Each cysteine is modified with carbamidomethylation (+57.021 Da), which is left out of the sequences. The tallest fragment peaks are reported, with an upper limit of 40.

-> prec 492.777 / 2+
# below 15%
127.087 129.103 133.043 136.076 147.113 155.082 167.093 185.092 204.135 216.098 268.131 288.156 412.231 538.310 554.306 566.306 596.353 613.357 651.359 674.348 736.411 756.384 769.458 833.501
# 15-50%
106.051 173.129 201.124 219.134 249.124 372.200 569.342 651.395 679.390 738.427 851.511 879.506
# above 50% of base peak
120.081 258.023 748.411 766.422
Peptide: TNRPPLSLS, confident, 99%
Molecular formula: C42H73N13O14
Matched intensity: 57%
Cleavages seen: 6 of 8
From protein: Large ribosomal subunit protein eL18 (Rpl18, P35980)
Protein positions: 56-64
Protein's organism: Mus musculus
Measured neutral mass: 983.539 Da
Fragment assignments:
106.051: y1
219.134: y2
613.357: y6
769.458: y7
216.098: b2
372.200: b3
566.306: b5
679.390: b6
766.422: b7
879.506: b8
201.124: y2-18
288.156: y3-18
748.411: b7-18
538.310: a5
651.395: a6
738.427: a7
851.511: a8

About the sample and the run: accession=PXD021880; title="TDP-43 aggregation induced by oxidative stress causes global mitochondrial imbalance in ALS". The analysed material came from Mus musculus. Digestion of the proteins employed trypsin. Measurements were performed with Q Exactive HF as the instrument. Fragment peaks have been charge-reduced to 1+ wherever their charge could be determined.